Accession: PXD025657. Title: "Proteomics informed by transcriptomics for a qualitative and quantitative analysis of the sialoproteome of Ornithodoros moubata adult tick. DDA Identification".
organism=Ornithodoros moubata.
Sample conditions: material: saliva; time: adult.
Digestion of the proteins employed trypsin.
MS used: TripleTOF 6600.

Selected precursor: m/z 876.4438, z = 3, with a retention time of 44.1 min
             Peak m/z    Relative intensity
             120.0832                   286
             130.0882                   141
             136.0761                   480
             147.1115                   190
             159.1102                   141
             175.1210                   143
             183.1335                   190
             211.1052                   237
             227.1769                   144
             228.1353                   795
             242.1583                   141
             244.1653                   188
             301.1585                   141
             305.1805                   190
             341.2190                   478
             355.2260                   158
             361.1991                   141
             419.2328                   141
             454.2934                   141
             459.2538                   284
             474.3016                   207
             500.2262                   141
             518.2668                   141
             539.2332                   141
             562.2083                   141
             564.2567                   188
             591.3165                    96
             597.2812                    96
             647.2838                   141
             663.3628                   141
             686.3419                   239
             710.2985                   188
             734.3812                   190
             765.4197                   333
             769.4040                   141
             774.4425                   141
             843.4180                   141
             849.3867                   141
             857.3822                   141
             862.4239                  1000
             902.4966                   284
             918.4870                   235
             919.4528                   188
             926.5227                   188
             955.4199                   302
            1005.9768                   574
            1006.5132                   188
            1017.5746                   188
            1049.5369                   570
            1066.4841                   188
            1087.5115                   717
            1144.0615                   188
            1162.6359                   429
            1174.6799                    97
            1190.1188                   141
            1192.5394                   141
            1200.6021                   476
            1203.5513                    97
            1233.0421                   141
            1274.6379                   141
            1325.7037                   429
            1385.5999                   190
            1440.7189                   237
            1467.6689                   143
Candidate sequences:
1. VQLLYTADPDADYLFHYQIVSR (0.99)
Chemical formula: C122H179N29O36
Monoisotopic mass: 2626.3068 Da
Error: +1.1 ppm
Bond coverage: 14 of 21
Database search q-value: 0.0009
Neutral mass: 2626.310 Da
Residues whose order the peaks leave open: T6-D8, P9-A11, Y17-Q18, I19-S21
Assigned peaks: 120.08: immonium F | 136.08: immonium Y | 175.12: y1 | 211.11: b2-NH3 | 227.18: internal-LL | 228.14: b2 | 341.22: b3 | 454.29: b4 | 474.30: y4 | 663.36: y10++ | 765.42: y6 | 843.42: y21+++ | 862.42: y14++ | 902.50: y7 | 1005.98: y17++ | 1049.54: y8 | 1087.51: y18++ | 1144.06: y19++ | 1162.64: y9 | 1200.60: y20++ | 1325.70: y10 | 1440.72: y11